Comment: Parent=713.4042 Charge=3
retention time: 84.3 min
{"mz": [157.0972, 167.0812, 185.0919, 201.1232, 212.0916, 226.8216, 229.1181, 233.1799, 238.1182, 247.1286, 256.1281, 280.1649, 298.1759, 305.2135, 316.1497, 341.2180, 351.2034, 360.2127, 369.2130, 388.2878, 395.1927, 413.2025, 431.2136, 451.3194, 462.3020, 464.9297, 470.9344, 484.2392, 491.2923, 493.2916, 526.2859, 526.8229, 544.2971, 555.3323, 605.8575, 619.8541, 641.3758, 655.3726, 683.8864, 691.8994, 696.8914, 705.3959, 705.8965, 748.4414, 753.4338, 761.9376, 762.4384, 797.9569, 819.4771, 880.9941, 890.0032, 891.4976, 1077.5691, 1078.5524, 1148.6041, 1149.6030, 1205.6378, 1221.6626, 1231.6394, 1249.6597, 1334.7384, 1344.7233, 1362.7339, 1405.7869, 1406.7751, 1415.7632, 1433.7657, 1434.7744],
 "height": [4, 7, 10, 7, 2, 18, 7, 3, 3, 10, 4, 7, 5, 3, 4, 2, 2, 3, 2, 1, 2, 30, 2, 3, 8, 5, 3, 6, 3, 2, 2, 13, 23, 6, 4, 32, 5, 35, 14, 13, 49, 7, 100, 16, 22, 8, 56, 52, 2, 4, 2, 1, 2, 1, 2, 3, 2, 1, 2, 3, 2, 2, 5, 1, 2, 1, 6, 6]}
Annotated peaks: 157.0972 -> int(PS-CO) | 167.0812 -> int(PS-H2O) | 185.0919 -> int(PS) | 201.1232 -> int(SL) | 229.1181 -> y2-H2O | 238.1182 -> int(APS-H2O) | 247.1286 -> y2 | 256.1281 -> int(APS) | 280.1649 -> int(PSL-H2O) | 298.1759 -> int(PSL) | 305.2135 -> tag ion | 316.1497 -> int(SLD) | 360.2127 -> y3 | 369.2130 -> int(LAPS) | 413.2025 -> int(PSLD) | 462.3020 -> b2++ | 491.2923 -> b1 | 526.2859 -> y5-H2O | 526.8229 -> b3++ | 544.2971 -> y5 | 555.3323 -> b4++ | 619.8541 -> b5++ | 655.3726 -> b6++ | 696.8914 -> b7-H2O++ | 705.8965 -> b7++ | 753.4338 -> b8-H2O++ | 762.4384 -> b8++ | 797.9569 -> b9++ | 880.9941 -> b11-H2O++ | 890.0032 -> b11++
First choice: (+304.21)-WK(+304.21)EGEATLAPSLDL (near certain, 99%)
Modifications: a TMTpro tag on the N-terminus and a TMTpro tag on K2; Theoretical neutral mass: 2137.1916 Da; Intensity explained: 76%; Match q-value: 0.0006; Termini: one end was not made by the enzyme; Residues the ladder does not order: P10-S11, D13-L14

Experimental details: The enzyme used for digestion was trypsin. The data come from Orbitrap Fusion Lumos.